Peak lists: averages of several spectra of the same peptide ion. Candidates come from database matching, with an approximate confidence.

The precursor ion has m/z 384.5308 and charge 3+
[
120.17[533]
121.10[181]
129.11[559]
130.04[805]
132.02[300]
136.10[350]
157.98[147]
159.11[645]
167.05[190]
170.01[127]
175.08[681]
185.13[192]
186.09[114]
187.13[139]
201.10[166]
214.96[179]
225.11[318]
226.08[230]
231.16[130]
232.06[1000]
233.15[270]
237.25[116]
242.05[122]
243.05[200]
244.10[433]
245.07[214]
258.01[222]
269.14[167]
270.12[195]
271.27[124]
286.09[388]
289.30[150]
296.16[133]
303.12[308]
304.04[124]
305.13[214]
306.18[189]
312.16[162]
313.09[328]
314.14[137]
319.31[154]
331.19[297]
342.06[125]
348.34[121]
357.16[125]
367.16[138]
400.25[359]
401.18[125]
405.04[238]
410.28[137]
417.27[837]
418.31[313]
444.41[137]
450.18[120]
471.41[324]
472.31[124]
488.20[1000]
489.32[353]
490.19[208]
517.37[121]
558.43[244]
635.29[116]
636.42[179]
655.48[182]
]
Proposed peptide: KMAWFANQR (prob. 99%)
PTMs: none
Formula: C52H78N16O12S
Explained intensity: 34%
Backbone bonds with an ion: 6 of 8
Marked peaks: 120.17 = Imm-F | 159.11 = Imm-W | 175.08 = y1 | 232.06 = a2 | 243.05 = b2-NH3 | 303.12 = y2 | 331.19 = b3 | 417.27 = y3 | 418.31 = y3 isotope | 488.20 = y4 | 635.29 = y5

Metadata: The sample was obtained from Escherichia coli. Dissociation method: HCD. Low-resolution MS/MS; allow 0.5 m/z on fragment masses.